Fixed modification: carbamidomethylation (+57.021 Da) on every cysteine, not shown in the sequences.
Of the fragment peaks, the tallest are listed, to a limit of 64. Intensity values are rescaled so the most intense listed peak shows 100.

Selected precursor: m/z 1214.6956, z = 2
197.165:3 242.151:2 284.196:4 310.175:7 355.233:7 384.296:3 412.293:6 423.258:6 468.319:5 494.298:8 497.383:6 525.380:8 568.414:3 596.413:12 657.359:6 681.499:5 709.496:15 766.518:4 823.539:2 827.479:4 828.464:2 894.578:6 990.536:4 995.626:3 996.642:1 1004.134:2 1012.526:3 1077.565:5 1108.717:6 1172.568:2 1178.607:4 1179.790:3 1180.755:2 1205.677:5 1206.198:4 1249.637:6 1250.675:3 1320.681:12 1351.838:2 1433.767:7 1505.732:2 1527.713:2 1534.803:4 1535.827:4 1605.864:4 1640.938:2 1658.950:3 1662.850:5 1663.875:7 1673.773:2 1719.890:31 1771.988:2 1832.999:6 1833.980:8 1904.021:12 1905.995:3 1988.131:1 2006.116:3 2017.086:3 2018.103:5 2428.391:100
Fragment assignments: 310.175: y2 +YK, 423.258: y3 +L, 494.298: y4 +A, 657.359: y5 +Y, 827.479: y7 +GL, 990.536: y8 +Y, 1077.565: y9 +S, 1178.607: y10 +T, 1249.637: y11 +A, 1320.681: y12 +A, 1433.767: y13 +L, 1534.803: y14 +T, 1605.864: y15 +A, 1662.850: y16 +G, 1719.890: y17 +G, 1832.999: y18 +L, 1904.021: y19 +A, 2017.086: y20 +I, 412.293: b4, 525.380: b5 +I, 596.413: b6 +A, 709.496: b7 +L, 766.518: b8 +G, 823.539: b9 +G, 894.578: b10 +A, 995.626: b11 +T, 1108.717: b12 +L, 1351.838: b15 +AAT, 1658.950: b18 +SYG, 2006.116: b21 +LYA, 1640.938: b18-H2O, 1988.131: b21-H2O, 384.296: a4, 497.383: a5, 568.414: a6, 681.499: a7, 1205.677: precursor-H2O²⁺, 1206.198: precursor-NH3²⁺, 2428.391: precursor, 242.151: int. ALG, 284.196: int. IGI, 355.233: int. GIIA, 2018.103: y20+i
Sequences that fit:
1) KIGIIALGGATLAATSYGLYALYK, 99%
Modified residues: none | Calculated monoisotopic mass: 2427.3777 Da | Matched intensity: 86% | Backbone bonds with an ion: 19 of 23 | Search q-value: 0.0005 | Organism: Nematostella vectensis | Neutral mass: 2427.377 Da

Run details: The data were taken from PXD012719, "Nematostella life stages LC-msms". This one is from Nematostella vectensis. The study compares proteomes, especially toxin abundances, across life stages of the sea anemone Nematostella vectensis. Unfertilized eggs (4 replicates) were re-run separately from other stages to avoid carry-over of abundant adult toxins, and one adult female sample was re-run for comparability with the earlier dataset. Proteolytic enzyme: trypsin. Instrument for these spectra: Q Exactive. Peaks come from MaxQuant's processed lists, in which most multiply charged fragments are given as 1+.